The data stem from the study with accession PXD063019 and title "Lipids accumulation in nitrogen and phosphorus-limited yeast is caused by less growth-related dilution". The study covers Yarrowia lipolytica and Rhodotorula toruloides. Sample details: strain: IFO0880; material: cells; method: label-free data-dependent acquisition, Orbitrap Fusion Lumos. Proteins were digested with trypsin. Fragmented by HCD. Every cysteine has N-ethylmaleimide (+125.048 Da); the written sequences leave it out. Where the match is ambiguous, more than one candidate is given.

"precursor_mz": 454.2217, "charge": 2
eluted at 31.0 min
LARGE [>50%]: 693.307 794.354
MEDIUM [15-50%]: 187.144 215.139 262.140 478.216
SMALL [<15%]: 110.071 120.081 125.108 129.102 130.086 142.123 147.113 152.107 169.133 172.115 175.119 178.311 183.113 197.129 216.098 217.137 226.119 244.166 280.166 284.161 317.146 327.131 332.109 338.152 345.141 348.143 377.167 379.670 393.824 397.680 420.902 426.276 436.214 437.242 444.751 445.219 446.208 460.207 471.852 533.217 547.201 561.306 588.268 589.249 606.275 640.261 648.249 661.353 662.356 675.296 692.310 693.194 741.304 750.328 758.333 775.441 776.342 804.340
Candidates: {"ITSQTDDK": "near certain, 99%"}
Mods: none | Elemental formula: C36H62N10O17 | Theoretical neutral mass: 906.4294 Da | Mass error: -0.7 ppm | Share of listed intensity explained: 74% | Backbone bonds with an ion: 7 of 7 | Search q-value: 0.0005 | Observed mass: 906.429 Da | Specificity: one end was not made by the enzyme | Stretches of unproven order: none
Ions assigned: 147.113: y1, 262.140: y2, 377.167: y3, 478.216: y4, 606.275: y5, 693.307: y6, 794.354: y7, 397.680: y7++, 215.139: b2, 129.102: y1-H2O, 130.086: y1-NH3, 460.207: y4-H2O, 588.268: y5-H2O, 589.249: y5-NH3, 675.296: y6-H2O, 338.152: y6-H2O++, 776.342: y7-H2O, 197.129: b2-H2O, 284.161: b3-H2O, 187.144: a2, 445.219: precursor-H2O++, 216.098: SQ internal, 317.146: TSQ internal, 327.131: QTD-H2O internal, 332.109: TDD internal, 345.141: QTD internal